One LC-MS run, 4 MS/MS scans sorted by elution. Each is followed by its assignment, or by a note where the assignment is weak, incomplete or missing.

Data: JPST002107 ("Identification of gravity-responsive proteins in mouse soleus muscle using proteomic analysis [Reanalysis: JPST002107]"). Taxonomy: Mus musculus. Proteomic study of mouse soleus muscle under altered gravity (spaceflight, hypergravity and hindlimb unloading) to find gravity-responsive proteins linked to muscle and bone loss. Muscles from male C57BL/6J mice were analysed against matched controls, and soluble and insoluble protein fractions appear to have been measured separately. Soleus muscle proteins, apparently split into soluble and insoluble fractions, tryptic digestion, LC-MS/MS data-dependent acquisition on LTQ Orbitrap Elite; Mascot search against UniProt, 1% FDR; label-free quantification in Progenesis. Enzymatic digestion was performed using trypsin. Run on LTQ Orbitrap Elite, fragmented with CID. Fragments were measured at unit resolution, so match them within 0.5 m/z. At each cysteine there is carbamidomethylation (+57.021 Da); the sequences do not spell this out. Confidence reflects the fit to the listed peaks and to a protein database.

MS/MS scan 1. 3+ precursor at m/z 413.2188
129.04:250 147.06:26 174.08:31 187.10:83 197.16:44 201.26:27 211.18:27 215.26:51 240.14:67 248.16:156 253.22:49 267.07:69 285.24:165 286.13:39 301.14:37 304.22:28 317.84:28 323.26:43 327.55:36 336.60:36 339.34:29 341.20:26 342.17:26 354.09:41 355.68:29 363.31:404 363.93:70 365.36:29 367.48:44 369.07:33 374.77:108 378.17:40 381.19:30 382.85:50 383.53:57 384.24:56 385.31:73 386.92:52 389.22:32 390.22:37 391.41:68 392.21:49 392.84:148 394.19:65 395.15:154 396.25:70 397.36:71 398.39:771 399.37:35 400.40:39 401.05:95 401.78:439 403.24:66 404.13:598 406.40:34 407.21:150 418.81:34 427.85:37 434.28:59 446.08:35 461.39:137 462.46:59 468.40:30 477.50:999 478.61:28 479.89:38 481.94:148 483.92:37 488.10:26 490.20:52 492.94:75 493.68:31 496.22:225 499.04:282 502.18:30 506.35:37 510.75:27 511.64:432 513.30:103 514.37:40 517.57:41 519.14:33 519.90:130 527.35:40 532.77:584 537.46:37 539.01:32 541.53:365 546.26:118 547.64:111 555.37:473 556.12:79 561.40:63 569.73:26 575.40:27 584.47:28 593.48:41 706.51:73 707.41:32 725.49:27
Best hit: HFLGNHSGIQK [likely, 75%]
Labelled peaks: b_2 or b_5(2+) = 285.24, b_3 = 398.39, b_3 iso1 = 399.37, y_9(2+) = 477.50, b_10(2+) = 546.26, b_6 = 706.51, b_6 iso1 = 707.41

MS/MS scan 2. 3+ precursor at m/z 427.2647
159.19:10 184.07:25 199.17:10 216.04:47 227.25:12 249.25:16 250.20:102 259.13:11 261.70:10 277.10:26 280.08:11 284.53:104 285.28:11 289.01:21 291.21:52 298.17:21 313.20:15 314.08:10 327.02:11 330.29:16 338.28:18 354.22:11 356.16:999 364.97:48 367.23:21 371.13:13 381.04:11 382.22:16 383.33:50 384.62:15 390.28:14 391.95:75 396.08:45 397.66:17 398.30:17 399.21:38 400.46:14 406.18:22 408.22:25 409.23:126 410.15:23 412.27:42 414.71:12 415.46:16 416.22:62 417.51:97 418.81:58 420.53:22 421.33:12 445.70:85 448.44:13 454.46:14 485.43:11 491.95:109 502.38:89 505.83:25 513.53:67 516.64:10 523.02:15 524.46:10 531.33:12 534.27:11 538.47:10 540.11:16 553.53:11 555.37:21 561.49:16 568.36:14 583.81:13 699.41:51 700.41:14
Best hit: unassigned

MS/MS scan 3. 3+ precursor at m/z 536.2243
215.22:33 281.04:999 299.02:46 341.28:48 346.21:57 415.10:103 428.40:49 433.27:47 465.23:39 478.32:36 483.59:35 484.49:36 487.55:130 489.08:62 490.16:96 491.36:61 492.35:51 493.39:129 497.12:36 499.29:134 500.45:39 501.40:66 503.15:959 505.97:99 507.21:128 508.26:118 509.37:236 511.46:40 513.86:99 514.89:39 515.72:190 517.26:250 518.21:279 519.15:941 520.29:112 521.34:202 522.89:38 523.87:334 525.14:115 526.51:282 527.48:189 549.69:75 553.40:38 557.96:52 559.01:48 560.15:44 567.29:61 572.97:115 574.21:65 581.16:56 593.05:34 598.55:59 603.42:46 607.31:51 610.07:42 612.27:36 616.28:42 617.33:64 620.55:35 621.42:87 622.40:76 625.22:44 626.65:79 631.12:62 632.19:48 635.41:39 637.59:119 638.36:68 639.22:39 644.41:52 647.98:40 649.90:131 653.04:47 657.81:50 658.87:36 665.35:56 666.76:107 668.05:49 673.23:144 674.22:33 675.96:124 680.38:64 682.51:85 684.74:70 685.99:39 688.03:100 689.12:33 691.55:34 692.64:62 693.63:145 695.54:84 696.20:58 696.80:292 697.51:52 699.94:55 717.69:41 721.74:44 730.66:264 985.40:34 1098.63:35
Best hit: ITASCTGSSM(ox)AMMATA [long shot, 30%]
Labelled peaks: b_2 = 215.22, y_5 = 523.87, b_6-H2O = 616.28, b_13(2+) or b_7-H2O = 673.23

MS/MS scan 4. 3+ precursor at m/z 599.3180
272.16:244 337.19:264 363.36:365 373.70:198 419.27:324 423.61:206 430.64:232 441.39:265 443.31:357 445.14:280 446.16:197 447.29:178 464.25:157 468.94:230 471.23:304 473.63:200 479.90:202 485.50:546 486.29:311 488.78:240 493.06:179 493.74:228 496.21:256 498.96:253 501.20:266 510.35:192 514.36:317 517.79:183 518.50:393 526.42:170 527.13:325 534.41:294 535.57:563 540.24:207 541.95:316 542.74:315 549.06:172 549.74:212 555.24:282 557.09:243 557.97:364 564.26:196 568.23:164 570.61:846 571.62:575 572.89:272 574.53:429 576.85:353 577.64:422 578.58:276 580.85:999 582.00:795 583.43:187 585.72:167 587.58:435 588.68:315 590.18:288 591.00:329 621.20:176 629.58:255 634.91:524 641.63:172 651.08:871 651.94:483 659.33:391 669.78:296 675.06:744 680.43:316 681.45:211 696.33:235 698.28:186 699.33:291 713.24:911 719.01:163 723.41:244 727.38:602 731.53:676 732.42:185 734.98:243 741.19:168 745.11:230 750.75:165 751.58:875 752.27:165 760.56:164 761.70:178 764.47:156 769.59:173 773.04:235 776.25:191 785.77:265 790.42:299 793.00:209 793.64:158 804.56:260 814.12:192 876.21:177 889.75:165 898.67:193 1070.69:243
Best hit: DGVQVINTSRPTQGPAR [toss-up, 40%]
Labelled peaks: b_3 = 272.16, y_9(2+) = 485.50, y_10(2+) or b_10(2+) = 535.57, b_12(2+) = 634.91, b_14(2+) = 727.38, b_15(2+) = 776.25, y_10 or b_10 = 1070.69